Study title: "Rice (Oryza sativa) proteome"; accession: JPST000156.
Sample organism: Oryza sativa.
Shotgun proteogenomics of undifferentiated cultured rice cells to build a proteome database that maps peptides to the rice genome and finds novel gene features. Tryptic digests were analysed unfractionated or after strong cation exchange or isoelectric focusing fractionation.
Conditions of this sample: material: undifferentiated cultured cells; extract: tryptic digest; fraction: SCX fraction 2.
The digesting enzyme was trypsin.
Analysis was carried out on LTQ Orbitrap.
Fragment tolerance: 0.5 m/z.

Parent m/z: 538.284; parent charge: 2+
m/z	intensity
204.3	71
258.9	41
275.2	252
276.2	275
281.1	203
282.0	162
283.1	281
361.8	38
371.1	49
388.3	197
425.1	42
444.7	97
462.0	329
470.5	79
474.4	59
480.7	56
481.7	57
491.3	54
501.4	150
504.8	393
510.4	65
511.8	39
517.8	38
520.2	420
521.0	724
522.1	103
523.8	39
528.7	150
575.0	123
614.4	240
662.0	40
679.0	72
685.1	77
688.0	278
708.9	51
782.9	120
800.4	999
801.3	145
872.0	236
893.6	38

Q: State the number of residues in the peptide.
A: The peptide has 9 residues.

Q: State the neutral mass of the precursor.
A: 1074.553 Da, where the mass equals 2 times (m/z − 1.00728).

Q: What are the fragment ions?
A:
y2 +GK 204.3
y3 +A 275.2
y4 +I 388.3
y5 +I 501.4
y6 +L 614.4
y7 +W 800.4
y8++ +C[Carbamidomethyl] 480.7
b2 +DC[Carbamidomethyl] 276.2
b3 +W 462.0
b4 +L 575.0
b5 +I 688.0
y4-NH3 371.1

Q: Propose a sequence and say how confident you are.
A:
* DC[Carbamidomethyl]WLIIAGK (confident)

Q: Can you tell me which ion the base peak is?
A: The ion y7 accounts for m/z 800.4: the last 7 residues (WLIIAGK), charge 1+.

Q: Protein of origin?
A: Cytochrome b5 heme-binding domain-containing protein (OsJ_32170, B9G6M5), residues 84 to 92 (shared; other genes: 2).